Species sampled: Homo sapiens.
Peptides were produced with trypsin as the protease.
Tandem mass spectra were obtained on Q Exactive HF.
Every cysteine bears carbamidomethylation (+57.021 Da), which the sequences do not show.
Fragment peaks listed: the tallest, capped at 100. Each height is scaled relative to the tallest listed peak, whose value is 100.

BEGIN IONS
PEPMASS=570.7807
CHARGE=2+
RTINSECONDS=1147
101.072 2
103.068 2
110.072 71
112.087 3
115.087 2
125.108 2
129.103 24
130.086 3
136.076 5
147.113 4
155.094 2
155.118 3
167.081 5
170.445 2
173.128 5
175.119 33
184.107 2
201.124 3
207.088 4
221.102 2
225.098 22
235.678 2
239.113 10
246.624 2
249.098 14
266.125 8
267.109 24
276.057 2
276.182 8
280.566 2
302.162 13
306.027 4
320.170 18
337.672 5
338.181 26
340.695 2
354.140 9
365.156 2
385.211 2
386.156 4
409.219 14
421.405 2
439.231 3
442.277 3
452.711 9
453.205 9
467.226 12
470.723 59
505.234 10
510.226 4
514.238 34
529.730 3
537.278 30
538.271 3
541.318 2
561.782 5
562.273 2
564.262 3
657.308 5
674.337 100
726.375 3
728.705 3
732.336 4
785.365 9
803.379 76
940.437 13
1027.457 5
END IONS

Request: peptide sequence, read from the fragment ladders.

Precursor: m/z 570.7807; charge: 2+; neutral mass: 1139.547 Da.

Take water plus a proton (19.018) as the start and read the y series from the C-terminus:
y1 175.119: +156.101 = R
y3 409.219: +234.100 = a gap that fits A + Y, or F + S, or H + P (order open)
y4 537.278: +128.059 = Q
y5 674.337: +137.059 = H
y7 940.437: +266.100 = a gap that fits E + H (order open)
MH+ exceeds the last y ion by 200.12, corresponding to a gap that fits L/I + S, or T + V (order open)

b fragments, read from the N-terminus, starting with one proton (1.007):
b2 201.124: +200.117 = a gap that fits L/I + S, or T + V (order open)
b3 338.181: +137.057 = H
b4 467.226: +129.045 = E
b6 732.336: +265.110 = a gap that fits H + Q (order open)
b7 803.379: +71.043 = A
From the final b ion to the whole peptide (MH+ minus water): 319.16 = a gap that fits R + Y (order open)

b 803.379 plus y 175.119 differs from the neutral mass plus two protons by 163.06 = Y

That gives (200.117 Da)HEHQAYR; these steps do not settle the rest.

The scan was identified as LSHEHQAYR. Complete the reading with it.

- LS: calculated 200.116, observed 200.117
Peptide mass: 1139.547 Da (calculated).

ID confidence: 99%
Peak assignments: y(5) (674.337), b(7) (803.379), imm H (110.072), y(7) 2+ (470.723), y(8) 2+ (514.238), y(1) (175.119), y(4) (537.278), b(3) (338.181), int. HE (267.109), int. SH (225.098), b(3)-H2O (320.170), int. HE-H2O (249.098), y(3) (409.219), y(7) (940.437), b(4) (467.226), int. HE-CO (239.113), y(8)-H2O 2+ (505.234), int. SHE (354.140), b(7)-H2O (785.365), int. HQ (266.125), imm Y (136.076), y(5) 2+ (337.672), a(2) (173.128), y(5)-NH3 (657.308), b(6) (732.336), int. SH-H2O (207.088), a(4) (439.231), imm R-NH3 (112.087), b(2) (201.124), parent-NH3 2+ (562.273), imm Q (101.072)